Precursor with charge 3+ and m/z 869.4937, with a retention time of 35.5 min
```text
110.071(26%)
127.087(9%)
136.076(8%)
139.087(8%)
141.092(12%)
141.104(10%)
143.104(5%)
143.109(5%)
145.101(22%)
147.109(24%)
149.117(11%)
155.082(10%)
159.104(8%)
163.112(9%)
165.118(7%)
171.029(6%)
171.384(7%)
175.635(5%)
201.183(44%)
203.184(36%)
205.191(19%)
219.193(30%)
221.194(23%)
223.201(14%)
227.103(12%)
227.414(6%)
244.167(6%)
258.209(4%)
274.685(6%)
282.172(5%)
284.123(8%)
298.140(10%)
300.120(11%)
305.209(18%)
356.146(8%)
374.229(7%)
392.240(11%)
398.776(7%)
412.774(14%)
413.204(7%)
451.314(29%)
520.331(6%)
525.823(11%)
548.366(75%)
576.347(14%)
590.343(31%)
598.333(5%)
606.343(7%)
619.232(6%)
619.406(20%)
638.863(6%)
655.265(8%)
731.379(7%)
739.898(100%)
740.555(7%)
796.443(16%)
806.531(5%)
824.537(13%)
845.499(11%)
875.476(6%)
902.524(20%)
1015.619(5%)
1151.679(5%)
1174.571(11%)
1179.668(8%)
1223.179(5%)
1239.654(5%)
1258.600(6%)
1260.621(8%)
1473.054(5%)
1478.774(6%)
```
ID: (itraq8)-SK(itraq8)PEEPSDLIGPEAPK(itraq8) (99%)
Mods: an iTRAQ 8-plex tag on the N-terminus, an iTRAQ 8-plex tag on K2 and an iTRAQ 8-plex tag on K16 | Precursor mass error: -5.3 ppm | Share of listed intensity explained: 50% | Source protein: NFKB activating protein (NKAP, A0A452DJY8) | Protein's organism: Capra hircus
Interpreted peaks: 739.898 is b(8)^2+, 548.366 is y(2), 590.343 is b(5)^2+, 451.314 is y(1), 902.524 is y(6), 619.406 is y(3), 305.209 is tag ion, 796.443 is b(9)^2+, 412.774 is b(2)^2+, 824.537 is b(2), 227.103 is PE internal, 845.499 is y(5), 392.240 is b(1), 525.823 is b(4)^2+, 298.140 is PEA internal, 155.082 is GP internal, 127.087 is GP-CO internal, 1179.668 is b(5), 356.146 is PEE internal, 284.123 is GPE internal, 731.379 is b(8)-NH3^2+, 413.204 is PSDL internal, 1478.774 is b(8), 638.863 is b(6)^2+, 274.685 is y(2)^2+, 1151.679 is a(5), 806.531 is b(2)-H2O, 1015.619 is y(7)

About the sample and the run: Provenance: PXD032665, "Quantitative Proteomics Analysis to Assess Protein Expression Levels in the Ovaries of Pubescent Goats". Sample species: Capra hircus. Experimental condition: strain: Anhui white goat; material: ovary; itraq mix: prepubertal and pubertal ovaries. enzyme=trypsin. Data acquired on Q Exactive HF.